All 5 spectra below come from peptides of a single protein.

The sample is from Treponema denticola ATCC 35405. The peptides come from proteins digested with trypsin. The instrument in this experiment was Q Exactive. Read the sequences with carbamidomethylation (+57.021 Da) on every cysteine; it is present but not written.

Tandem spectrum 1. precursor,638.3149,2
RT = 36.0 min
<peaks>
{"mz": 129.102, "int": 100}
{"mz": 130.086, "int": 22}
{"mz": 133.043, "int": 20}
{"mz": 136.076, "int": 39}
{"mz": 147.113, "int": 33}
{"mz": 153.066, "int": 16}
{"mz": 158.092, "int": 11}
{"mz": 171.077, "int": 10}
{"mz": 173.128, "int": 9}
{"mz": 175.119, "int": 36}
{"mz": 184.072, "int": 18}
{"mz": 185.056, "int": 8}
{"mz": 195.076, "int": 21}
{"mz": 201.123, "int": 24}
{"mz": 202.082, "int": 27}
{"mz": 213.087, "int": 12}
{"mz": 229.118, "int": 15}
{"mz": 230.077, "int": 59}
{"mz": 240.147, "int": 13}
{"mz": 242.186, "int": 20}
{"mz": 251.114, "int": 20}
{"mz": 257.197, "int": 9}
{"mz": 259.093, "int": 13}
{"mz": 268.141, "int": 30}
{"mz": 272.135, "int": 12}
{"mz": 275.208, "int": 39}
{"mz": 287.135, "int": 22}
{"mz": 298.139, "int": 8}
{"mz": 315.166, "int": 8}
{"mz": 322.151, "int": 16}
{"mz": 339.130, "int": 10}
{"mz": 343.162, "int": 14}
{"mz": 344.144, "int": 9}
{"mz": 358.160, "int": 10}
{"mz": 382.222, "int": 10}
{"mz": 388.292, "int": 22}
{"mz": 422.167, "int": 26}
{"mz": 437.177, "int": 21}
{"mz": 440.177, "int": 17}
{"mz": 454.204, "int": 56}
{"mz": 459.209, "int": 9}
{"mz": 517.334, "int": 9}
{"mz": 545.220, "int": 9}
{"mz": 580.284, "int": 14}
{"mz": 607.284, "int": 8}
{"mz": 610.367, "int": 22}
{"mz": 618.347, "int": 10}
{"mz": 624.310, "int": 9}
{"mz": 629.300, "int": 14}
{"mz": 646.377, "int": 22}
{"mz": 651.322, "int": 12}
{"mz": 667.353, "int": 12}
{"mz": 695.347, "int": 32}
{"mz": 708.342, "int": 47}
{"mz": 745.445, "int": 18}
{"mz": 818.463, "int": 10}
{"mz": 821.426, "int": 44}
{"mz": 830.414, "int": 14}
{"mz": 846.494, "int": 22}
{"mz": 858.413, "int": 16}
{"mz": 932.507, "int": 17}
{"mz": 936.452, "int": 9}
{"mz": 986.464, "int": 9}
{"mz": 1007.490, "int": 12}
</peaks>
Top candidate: (pyro)-QTGCTVEELKK
How sure: confident
Peak assignments:
m/z 129.102: y1-H2O+
m/z 275.208: y2+
m/z 147.113: y1+
m/z 130.086: y1-NH3+
m/z 646.377: y5+
m/z 846.494: y7+
m/z 388.292: y3+
m/z 195.076: b2-H2O+
m/z 133.043: imm C(cam)
m/z 745.445: y6+
m/z 213.087: b2+
m/z 257.197: y2-H2O+
m/z 517.334: y4+

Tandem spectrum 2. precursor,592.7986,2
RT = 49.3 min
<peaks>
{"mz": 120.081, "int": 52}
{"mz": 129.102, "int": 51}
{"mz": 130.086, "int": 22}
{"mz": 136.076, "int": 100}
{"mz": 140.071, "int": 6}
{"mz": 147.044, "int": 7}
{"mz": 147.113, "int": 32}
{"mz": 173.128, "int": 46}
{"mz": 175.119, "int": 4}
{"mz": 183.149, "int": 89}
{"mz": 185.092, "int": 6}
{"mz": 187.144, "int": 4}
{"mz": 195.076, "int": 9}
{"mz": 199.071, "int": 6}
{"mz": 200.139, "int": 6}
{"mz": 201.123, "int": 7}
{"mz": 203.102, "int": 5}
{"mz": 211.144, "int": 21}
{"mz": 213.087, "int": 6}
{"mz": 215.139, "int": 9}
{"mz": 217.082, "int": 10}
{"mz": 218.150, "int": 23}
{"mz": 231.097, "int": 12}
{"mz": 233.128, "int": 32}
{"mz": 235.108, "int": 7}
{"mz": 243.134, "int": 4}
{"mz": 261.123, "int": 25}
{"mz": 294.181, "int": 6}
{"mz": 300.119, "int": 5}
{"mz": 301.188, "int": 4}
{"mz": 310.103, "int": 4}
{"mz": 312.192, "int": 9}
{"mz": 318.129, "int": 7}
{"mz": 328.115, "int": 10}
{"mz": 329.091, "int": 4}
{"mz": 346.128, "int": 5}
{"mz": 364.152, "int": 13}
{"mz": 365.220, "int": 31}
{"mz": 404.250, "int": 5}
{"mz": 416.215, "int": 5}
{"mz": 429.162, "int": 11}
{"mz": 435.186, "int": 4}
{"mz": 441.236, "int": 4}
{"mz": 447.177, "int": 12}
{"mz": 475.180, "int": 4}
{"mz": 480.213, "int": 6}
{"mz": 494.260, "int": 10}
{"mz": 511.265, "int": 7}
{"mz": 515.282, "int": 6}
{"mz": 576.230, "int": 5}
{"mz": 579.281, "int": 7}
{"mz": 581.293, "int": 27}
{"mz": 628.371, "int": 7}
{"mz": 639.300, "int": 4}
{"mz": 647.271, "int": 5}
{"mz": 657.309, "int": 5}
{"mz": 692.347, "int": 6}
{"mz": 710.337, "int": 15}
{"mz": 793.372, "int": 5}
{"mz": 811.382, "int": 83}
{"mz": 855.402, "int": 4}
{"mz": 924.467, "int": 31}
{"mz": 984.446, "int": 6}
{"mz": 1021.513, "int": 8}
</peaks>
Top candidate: YPITESEFAK
How sure: fairly confident
Peak assignments:
m/z 136.076: imm Y
m/z 183.149: internal-PI-CO
m/z 811.382: y7+
m/z 120.081: imm F
m/z 129.102: y1-H2O+
m/z 233.128: a2+
m/z 147.113: y1+
m/z 924.467: y8+
m/z 365.220: y3+
m/z 581.293: y5+
m/z 261.123: b2+
m/z 218.150: y2+
m/z 130.086: y1-NH3+
m/z 211.144: internal-PI
m/z 710.337: y6+
m/z 364.152: internal-SEF
m/z 231.097: internal-TE
m/z 494.260: y4+
m/z 217.082: internal-ES
m/z 215.139: internal-IT
m/z 312.192: internal-PIT
m/z 1021.513: y9+
m/z 511.265: y9++
m/z 201.123: y2-NH3+
m/z 318.129: internal-TES
m/z 294.181: internal-PIT-H2O
m/z 200.139: y2-H2O+
m/z 199.071: internal-ES-H2O
m/z 213.087: internal-TE-H2O
m/z 203.102: internal-TE-CO
m/z 300.119: internal-TES-H2O
m/z 793.372: y7-H2O+
m/z 657.309: internal-PITESE
m/z 441.236: internal-PITE
m/z 435.186: internal-SEFA
m/z 187.144: internal-IT-CO

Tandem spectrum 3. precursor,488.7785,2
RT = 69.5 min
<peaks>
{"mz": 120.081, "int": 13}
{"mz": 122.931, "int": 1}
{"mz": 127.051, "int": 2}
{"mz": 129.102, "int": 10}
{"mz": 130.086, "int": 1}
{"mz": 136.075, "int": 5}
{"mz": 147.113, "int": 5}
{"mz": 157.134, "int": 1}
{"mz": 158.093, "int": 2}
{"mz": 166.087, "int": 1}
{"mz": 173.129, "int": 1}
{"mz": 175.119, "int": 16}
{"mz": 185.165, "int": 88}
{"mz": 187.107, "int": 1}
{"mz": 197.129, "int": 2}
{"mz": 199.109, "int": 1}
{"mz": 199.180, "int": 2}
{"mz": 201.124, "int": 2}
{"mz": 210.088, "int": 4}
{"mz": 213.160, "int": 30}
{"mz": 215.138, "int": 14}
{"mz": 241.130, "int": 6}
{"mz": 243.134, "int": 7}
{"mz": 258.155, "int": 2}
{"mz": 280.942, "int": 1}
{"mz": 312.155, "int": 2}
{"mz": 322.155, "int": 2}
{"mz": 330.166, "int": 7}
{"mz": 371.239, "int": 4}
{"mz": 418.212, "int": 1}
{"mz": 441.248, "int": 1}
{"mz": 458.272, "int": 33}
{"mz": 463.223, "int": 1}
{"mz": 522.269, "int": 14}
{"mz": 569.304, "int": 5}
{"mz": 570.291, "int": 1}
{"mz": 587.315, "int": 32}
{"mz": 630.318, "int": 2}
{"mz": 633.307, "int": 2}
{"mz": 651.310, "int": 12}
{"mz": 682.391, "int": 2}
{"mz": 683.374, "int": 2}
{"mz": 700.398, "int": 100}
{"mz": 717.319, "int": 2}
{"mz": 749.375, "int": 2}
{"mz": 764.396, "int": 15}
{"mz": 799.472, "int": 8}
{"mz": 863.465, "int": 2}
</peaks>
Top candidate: LVLESLM(ox)R
How sure: confident
Peak assignments:
m/z 700.398: y6-CH4SO+
m/z 185.165: a2+
m/z 458.272: y4-CH4SO+
m/z 587.315: y5-CH4SO+
m/z 213.160: b2+
m/z 175.119: y1+
m/z 764.396: y6+
m/z 522.269: y4+
m/z 651.310: y5+
m/z 799.472: y7-CH4SO+
m/z 330.166: internal-LES
m/z 371.239: y3-CH4SO+
m/z 322.155: y2+
m/z 158.093: y1-NH3+
m/z 258.155: y2-CH4SO+
m/z 312.155: internal-LES-H2O
m/z 633.307: y5-H2O+
m/z 863.465: y7+
m/z 418.212: y3-NH3+

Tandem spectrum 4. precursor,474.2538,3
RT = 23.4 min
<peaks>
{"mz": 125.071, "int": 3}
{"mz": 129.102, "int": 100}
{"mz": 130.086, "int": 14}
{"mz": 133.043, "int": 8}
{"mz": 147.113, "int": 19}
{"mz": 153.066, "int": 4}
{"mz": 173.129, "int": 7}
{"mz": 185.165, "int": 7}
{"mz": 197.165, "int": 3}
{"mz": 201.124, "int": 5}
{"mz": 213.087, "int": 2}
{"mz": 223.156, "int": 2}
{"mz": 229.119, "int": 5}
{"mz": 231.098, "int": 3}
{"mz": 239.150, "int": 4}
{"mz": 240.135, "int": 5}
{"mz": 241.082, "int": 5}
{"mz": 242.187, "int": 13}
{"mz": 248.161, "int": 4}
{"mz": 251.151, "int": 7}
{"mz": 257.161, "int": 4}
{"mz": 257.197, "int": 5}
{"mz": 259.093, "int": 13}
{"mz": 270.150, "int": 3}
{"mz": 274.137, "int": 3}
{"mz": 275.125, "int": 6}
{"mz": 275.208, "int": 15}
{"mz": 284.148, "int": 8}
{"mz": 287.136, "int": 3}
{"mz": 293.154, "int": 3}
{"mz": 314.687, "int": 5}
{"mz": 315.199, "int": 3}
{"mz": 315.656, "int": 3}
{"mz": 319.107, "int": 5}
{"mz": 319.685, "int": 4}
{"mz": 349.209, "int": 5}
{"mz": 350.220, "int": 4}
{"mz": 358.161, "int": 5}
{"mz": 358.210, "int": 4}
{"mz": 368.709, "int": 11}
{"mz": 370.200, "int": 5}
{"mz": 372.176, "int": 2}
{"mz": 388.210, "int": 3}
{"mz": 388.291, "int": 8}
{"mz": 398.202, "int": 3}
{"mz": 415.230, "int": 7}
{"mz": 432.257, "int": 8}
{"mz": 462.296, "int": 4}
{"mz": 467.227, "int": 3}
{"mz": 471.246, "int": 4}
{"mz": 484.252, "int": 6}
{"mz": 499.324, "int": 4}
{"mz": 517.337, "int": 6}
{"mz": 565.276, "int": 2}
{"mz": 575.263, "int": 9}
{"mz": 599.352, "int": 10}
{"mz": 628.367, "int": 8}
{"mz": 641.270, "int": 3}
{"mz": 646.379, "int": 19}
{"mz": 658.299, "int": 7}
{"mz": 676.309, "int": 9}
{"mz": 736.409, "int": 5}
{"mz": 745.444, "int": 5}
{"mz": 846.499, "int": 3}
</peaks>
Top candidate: KQTGCTVEELKK
How sure: confident
Peak assignments:
m/z 129.102: y1-H2O+
m/z 646.379: y5+
m/z 147.113: y1+
m/z 275.208: y2+
m/z 130.086: y1-NH3+
m/z 676.309: b6+
m/z 575.263: b5+
m/z 388.291: y3+
m/z 133.043: imm C(cam)
m/z 628.367: y5-H2O+
m/z 415.230: b4+
m/z 658.299: b6-H2O+
m/z 517.337: y4+
m/z 358.161: internal-VEE
m/z 319.107: internal-TGC
m/z 745.444: y6+
m/z 240.135: b2-NH3+
m/z 314.687: y5-H2O++
m/z 257.197: y2-H2O+
m/z 257.161: b2+
m/z 358.210: b3+
m/z 499.324: y4-H2O+
m/z 471.246: internal-VEEL
m/z 239.150: b2-H2O+
m/z 398.202: b4-NH3+
m/z 846.499: y7+
m/z 287.136: internal-QTG
m/z 372.176: internal-EEL
Likely interfering peptide: VLHHLTTK [z=2] - y2+ 248.161, y3+ 349.209, b3+ 350.220, y4+ 462.296, y5+ 599.352, y6+ 736.409

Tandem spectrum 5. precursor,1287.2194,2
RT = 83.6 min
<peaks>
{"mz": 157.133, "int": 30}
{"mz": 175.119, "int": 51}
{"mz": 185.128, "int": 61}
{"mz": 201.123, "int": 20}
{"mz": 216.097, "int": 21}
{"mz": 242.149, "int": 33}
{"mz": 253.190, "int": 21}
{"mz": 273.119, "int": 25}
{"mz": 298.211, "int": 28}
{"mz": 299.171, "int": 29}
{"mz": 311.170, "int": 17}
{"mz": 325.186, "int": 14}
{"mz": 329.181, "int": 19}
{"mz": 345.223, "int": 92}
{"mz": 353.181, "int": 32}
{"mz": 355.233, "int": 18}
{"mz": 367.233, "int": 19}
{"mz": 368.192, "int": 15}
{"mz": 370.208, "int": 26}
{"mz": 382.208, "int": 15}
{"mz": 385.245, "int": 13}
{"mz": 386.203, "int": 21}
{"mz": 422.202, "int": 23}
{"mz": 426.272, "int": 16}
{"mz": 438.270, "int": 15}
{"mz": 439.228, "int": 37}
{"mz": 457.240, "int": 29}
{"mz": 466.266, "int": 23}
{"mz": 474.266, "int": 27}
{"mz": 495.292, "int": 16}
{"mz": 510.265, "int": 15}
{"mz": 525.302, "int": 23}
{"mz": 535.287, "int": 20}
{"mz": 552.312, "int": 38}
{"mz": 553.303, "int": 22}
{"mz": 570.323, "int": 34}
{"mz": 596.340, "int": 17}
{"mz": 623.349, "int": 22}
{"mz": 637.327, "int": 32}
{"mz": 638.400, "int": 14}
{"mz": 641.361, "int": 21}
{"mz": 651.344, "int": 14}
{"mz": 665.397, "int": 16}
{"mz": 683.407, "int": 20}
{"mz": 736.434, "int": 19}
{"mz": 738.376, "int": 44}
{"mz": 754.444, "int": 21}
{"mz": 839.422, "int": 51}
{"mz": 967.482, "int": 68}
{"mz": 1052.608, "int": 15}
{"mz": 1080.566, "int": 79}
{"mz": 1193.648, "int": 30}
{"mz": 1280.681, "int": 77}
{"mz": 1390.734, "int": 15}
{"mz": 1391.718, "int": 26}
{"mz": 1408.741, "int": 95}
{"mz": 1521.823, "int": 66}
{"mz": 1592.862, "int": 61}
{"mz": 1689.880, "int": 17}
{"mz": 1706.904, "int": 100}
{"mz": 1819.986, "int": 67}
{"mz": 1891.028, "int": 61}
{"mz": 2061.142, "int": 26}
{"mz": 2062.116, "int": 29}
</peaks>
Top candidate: ALLSQGLALNAIQSIIQTTYEGLR
How sure: confident
Peak assignments:
m/z 1706.904: y15+
m/z 1408.741: y12+
m/z 345.223: y3+
m/z 1080.566: y9+
m/z 1280.681: y11+
m/z 967.482: y8+
m/z 1819.986: y16+
m/z 1521.823: y13+
m/z 185.128: b2+
m/z 1592.862: y14+
m/z 1891.028: y17+
m/z 839.422: y7+
m/z 175.119: y1+
m/z 738.376: y6+
m/z 552.312: b6-H2O+
m/z 570.323: b6+
m/z 242.149: internal-IQ
m/z 637.327: y5+
m/z 157.133: a2+
m/z 1193.648: y10+
m/z 457.240: y4-NH3+
m/z 299.171: internal-QGL
m/z 298.211: b3+
m/z 474.266: y4+
m/z 370.208: internal-QGLA
m/z 2061.142: y19+
m/z 1391.718: y12-NH3+
m/z 273.119: internal-SQG
m/z 216.097: internal-SQ
m/z 754.444: b8+
m/z 386.203: internal-LSQG
m/z 683.407: b7+
m/z 201.123: internal-LS
m/z 329.181: internal-LSQ
m/z 736.434: b8-H2O+
m/z 367.233: b4-H2O+
m/z 355.233: internal-IIQ
m/z 1689.880: y15-NH3+
m/z 311.170: internal-LSQ-H2O
m/z 665.397: b7-H2O+
m/z 495.292: b5-H2O+
m/z 1390.734: y12-H2O+
m/z 1052.608: b11+
m/z 385.245: b4+

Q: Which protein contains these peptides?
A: peptidylprolyl isomerase (TDE_1658, Q73M52).

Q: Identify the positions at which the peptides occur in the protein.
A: LVLESLMR (65-72), YPITESEFAK (106-115), KQTGCTVEELKK (131-142), QTGCTVEELKK (132-142), ALLSQGLALNAIQSIIQTTYEGLR (315-338).

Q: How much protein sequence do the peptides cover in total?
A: 54 of its 358 residues (15%).